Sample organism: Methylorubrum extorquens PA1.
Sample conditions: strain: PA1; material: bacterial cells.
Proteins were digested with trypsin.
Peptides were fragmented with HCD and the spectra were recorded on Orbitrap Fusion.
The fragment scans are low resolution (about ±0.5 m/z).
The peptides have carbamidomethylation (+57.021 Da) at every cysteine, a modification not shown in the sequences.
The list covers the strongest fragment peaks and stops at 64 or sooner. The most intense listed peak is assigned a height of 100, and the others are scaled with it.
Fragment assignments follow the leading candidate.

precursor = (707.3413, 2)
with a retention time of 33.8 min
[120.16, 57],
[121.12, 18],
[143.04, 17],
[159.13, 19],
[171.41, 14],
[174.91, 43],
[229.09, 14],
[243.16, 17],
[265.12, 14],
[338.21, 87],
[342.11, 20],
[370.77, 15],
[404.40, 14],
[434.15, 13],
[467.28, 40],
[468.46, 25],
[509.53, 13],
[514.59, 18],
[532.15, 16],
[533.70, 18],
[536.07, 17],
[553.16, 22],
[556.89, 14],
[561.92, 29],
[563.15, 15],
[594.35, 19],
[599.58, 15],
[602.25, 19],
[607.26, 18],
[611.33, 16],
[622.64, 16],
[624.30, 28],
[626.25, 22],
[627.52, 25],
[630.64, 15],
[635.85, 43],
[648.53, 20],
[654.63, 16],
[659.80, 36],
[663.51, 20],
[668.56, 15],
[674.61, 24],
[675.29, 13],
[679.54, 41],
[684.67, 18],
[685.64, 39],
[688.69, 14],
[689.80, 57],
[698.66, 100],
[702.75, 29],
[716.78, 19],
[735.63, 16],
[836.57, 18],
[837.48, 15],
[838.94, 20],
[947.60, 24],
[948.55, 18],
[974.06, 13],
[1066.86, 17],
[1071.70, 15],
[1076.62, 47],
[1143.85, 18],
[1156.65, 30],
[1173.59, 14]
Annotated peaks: y1 +R (174.91), y2 +Y (338.21), y3 +E (467.28), y5 +PD (679.54), y9 (1156.65), b5 (648.53), b6 +S (735.63), b8 +PD (947.60), b9 +E (1076.62), b3-NH3 (404.40), parent-H2O++ (698.66), b8 isotope (948.55)
First choice: TRYNLSPDEYR
Probability correct: 95%
Chemical formula: C61H92N18O21; Error: -0.3 ppm; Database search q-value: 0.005; Neutral mass: 1412.668 Da